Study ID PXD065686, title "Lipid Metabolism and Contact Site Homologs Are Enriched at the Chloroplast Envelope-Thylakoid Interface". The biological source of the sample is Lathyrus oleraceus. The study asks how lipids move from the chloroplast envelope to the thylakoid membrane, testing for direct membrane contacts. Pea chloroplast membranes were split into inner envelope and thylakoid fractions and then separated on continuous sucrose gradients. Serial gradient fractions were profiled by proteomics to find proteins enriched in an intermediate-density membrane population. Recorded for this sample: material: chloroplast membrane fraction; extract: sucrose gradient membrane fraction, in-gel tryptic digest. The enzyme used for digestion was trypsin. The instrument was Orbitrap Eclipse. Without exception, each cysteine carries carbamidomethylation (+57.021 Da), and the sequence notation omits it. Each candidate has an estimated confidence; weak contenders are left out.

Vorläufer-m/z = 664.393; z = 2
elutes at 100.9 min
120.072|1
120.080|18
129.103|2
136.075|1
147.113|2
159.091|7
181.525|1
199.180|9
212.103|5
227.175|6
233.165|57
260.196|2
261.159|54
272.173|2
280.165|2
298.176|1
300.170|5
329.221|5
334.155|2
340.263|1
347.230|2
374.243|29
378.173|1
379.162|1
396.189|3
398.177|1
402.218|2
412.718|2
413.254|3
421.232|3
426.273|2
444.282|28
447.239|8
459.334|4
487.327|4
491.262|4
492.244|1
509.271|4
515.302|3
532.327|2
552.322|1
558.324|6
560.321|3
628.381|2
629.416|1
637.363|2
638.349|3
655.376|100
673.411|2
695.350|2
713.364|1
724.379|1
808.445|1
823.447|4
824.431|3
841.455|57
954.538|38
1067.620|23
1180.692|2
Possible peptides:
1. FLILWPNPSLK	99%
Formula: C67H102N14O14
Calculated monoisotopic mass: 1326.7700 Da
Explained intensity: 92%
Cleavages seen: 9 of 10
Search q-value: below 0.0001
From protein: DUF1995 domain-containing protein (KIW84_057013, A0A9D4X4Q5)
Position in protein: 154-164
Order not shown by the fragments: F1-L2
Labelled peaks:
120.072|1 [unassigned]
120.080|18 [immonium F]
129.103|2 [y1-H2O]
136.075|1 [unassigned]
147.113|2 [y1]
159.091|7 [immonium W]
181.525|1 [unassigned]
199.180|9 [int. LI-CO]
212.103|5 [int. PN]
227.175|6 [int. LI]
233.165|57 [a2]
260.196|2 [y2]
261.159|54 [b2]
272.173|2 [int. LW-CO]
280.165|2 [int. PSL-H2O]
298.176|1 [int. PSL]
300.170|5 [int. LW]
329.221|5 [y3-H2O]
334.155|2 [unassigned]
340.263|1 [unassigned]
347.230|2 [y3]
374.243|29 [b3]
378.173|1 [unassigned]
379.162|1 [unassigned]
396.189|3 [int. PNPS]
398.177|1 [unassigned]
402.218|2 [unassigned]
412.718|2 [y7-NH3(2+)]
413.254|3 [int. ILW]
421.232|3 [y7(2+)]
426.273|2 [y4-H2O]
444.282|28 [y4]
447.239|8 [unassigned]
459.334|4 [a4]
487.327|4 [b4]
491.262|4 [unassigned]
492.244|1 [unassigned]
509.271|4 [int. PNPSL]
515.302|3 [unassigned]
532.327|2 [unassigned]
552.322|1 [unassigned]
558.324|6 [y5]
560.321|3 [unassigned]
628.381|2 [unassigned]
629.416|1 [unassigned]
637.363|2 [y6-H2O]
638.349|3 [y6-NH3]
655.376|100 [y6]
673.411|2 [b5]
695.350|2 [unassigned]
713.364|1 [unassigned]
724.379|1 [unassigned]
808.445|1 [unassigned]
823.447|4 [y7-H2O]
824.431|3 [y7-NH3]
841.455|57 [y7]
954.538|38 [y8]
1067.620|23 [y9]
1180.692|2 [unassigned]